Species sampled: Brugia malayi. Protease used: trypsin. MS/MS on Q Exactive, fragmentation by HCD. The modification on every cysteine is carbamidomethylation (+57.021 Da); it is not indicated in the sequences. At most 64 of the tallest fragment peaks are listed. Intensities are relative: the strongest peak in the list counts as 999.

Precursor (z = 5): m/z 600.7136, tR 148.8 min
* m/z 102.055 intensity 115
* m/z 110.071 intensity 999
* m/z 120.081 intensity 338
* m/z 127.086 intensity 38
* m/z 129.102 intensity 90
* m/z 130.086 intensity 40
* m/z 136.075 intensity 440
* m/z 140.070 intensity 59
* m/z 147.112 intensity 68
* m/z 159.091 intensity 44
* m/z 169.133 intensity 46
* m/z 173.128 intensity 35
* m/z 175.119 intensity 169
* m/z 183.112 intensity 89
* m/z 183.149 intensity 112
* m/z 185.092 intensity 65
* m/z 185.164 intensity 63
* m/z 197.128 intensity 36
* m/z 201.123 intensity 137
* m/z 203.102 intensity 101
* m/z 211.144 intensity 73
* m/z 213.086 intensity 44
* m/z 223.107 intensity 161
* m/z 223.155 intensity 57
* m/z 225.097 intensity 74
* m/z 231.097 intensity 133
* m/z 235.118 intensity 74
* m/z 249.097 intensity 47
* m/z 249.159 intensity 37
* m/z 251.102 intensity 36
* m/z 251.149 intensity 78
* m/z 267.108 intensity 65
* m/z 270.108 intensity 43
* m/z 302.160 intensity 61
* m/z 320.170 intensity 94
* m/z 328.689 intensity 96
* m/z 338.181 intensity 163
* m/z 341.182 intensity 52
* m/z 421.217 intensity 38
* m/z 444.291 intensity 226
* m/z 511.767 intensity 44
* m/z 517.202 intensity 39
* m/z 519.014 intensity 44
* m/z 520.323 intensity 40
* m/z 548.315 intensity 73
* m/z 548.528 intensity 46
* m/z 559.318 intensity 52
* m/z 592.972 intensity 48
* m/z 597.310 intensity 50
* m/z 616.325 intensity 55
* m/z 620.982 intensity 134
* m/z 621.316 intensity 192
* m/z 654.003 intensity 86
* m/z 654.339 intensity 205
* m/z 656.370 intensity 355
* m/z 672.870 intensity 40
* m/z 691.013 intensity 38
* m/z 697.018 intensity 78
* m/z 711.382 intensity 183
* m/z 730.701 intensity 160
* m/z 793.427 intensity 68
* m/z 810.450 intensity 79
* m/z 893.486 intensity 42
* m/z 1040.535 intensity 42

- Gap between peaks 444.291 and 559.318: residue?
  They sit 115.027 apart, and that matches aspartate (D) (residue mass 115.027).

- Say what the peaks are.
  y1+ +R at 175.119 | y4+ +GVL at 444.291 | y5+ +D at 559.318 | y6+ +P at 656.370 | y6++ at 328.689 | y7+ +H at 793.427 | y11++ at 616.325 | y12++ +L at 672.870 | y16+++ at 620.982 | y17+++ +V at 654.003 | y18+++ +E at 697.018 | y19+++ +T at 730.701 | b2+ +LS at 201.123 | b3+ +H at 338.181 | b5+ +PI at 548.315 | b6+ +Y at 711.382 | b7+ +V at 810.450 | b9+ +TE at 1040.535 | b2-H2O+ at 183.112 | b3-H2O+ at 320.170 | b8-H2O+ at 893.486 | b9-H2O++ at 511.767 | a2+ at 173.128 | a5+ at 520.323 | parent-NH3^5 at 597.310 | PI-CO internal at 183.149 | PD-CO internal at 185.092 | TE-CO internal at 203.102 | PI internal at 211.144 | PD internal at 213.086 | SY-CO internal at 223.107 | HL-CO internal at 223.155 | SH internal at 225.097 | TE internal at 231.097 | HP internal at 235.118 | EH-H2O internal at 249.097 | SY internal at 251.102 | HL internal at 251.149 | EH internal at 267.108 | PDG internal at 270.108 | SYEH internal at 517.202 | Imm-E at 102.055 | Imm-H at 110.071 | Imm-Y at 136.075 | y16+++ iso1 at 621.316

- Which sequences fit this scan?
  LSHPIYVTEVSYEHLHSTLHPDGVLR
Est. probability: 99%
Could also be: none close

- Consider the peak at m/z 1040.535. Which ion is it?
  The peak at m/z 1040.535 belongs to b9+, i.e. the first 9 residues (LSHPIYVTE), charge 1+.